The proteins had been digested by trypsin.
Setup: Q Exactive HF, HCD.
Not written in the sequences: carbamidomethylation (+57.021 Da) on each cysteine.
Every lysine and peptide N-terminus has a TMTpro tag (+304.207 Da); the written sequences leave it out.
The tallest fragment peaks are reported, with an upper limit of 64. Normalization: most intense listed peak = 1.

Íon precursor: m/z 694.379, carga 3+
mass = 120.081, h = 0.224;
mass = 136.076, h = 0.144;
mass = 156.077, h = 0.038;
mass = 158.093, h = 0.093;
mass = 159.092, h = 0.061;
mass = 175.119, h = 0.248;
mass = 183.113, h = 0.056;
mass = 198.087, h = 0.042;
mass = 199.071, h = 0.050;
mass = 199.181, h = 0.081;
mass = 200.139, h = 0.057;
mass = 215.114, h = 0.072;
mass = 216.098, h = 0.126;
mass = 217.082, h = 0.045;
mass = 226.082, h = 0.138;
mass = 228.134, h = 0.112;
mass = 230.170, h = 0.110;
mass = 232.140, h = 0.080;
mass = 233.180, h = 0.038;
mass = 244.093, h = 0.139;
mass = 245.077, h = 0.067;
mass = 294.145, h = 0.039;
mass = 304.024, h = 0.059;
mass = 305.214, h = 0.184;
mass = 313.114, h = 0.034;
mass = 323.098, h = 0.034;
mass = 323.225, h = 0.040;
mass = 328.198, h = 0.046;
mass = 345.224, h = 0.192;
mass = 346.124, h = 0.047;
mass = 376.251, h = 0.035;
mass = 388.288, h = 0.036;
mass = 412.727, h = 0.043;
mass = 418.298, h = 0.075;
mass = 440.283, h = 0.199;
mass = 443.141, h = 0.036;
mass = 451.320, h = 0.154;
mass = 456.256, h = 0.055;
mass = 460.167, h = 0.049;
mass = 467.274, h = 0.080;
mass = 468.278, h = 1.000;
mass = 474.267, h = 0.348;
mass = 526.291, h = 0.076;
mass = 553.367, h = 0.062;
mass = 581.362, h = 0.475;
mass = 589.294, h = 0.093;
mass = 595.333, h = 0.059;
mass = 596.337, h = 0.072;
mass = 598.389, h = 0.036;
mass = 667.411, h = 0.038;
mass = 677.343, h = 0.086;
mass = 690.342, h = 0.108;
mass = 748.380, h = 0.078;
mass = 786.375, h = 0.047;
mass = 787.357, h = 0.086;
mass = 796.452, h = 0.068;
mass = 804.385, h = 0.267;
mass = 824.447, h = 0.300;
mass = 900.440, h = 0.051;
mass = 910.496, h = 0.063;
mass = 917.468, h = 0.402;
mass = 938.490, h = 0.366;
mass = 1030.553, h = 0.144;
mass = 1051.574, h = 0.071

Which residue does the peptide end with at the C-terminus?
R, that is, arginine.

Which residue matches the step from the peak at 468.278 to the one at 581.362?
Here the gap is 113.084, a match for leucine or isoleucine (L/I) with its residue mass of 113.084.

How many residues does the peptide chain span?
15 residues long.

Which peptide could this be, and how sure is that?
- YINENLIINTDELGR [99%]

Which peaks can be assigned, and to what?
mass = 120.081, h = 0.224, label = unknown;
mass = 136.076, h = 0.144, label = imm(Y);
mass = 156.077, h = 0.038, label = unknown;
mass = 158.093, h = 0.093, label = y1-NH3;
mass = 159.092, h = 0.061, label = unknown;
mass = 175.119, h = 0.248, label = y1;
mass = 183.113, h = 0.056, label = unknown;
mass = 198.087, h = 0.042, label = internal NT-H2O;
mass = 199.071, h = 0.050, label = internal TD-H2O;
mass = 199.181, h = 0.081, label = unknown;
mass = 200.139, h = 0.057, label = internal IN-CO;
mass = 215.114, h = 0.072, label = y2-NH3;
mass = 216.098, h = 0.126, label = internal NT;
mass = 217.082, h = 0.045, label = internal TD;
mass = 226.082, h = 0.138, label = internal NE-H2O;
mass = 228.134, h = 0.112, label = internal IN;
mass = 230.170, h = 0.110, label = unknown;
mass = 232.140, h = 0.080, label = y2;
mass = 233.180, h = 0.038, label = unknown;
mass = 244.093, h = 0.139, label = internal NE;
mass = 245.077, h = 0.067, label = internal DE;
mass = 294.145, h = 0.039, label = unknown;
mass = 304.024, h = 0.059, label = unknown;
mass = 305.214, h = 0.184, label = whole tag;
mass = 313.114, h = 0.034, label = unknown;
mass = 323.098, h = 0.034, label = unknown;
mass = 323.225, h = 0.040, label = unknown;
mass = 328.198, h = 0.046, label = y3-NH3;
mass = 345.224, h = 0.192, label = y3;
mass = 346.124, h = 0.047, label = internal TDE;
mass = 376.251, h = 0.035, label = unknown;
mass = 388.288, h = 0.036, label = unknown;
mass = 412.727, h = 0.043, label = unknown;
mass = 418.298, h = 0.075, label = unknown;
mass = 440.283, h = 0.199, label = a1;
mass = 443.141, h = 0.036, label = unknown;
mass = 451.320, h = 0.154, label = unknown;
mass = 456.256, h = 0.055, label = y4-H2O;
mass = 460.167, h = 0.049, label = internal NTDE;
mass = 467.274, h = 0.080, label = unknown;
mass = 468.278, h = 1.000, label = b1;
mass = 474.267, h = 0.348, label = y4;
mass = 526.291, h = 0.076, label = unknown;
mass = 553.367, h = 0.062, label = a2;
mass = 581.362, h = 0.475, label = b2;
mass = 589.294, h = 0.093, label = y5;
mass = 595.333, h = 0.059, label = unknown;
mass = 596.337, h = 0.072, label = unknown;
mass = 598.389, h = 0.036, label = unknown;
mass = 667.411, h = 0.038, label = a3;
mass = 677.343, h = 0.086, label = unknown;
mass = 690.342, h = 0.108, label = y6;
mass = 748.380, h = 0.078, label = unknown;
mass = 786.375, h = 0.047, label = y7-H2O;
mass = 787.357, h = 0.086, label = y7-NH3;
mass = 796.452, h = 0.068, label = a4;
mass = 804.385, h = 0.267, label = y7;
mass = 824.447, h = 0.300, label = b4;
mass = 900.440, h = 0.051, label = y8-NH3;
mass = 910.496, h = 0.063, label = a5;
mass = 917.468, h = 0.402, label = y8;
mass = 938.490, h = 0.366, label = b5;
mass = 1030.553, h = 0.144, label = y9;
mass = 1051.574, h = 0.071, label = b6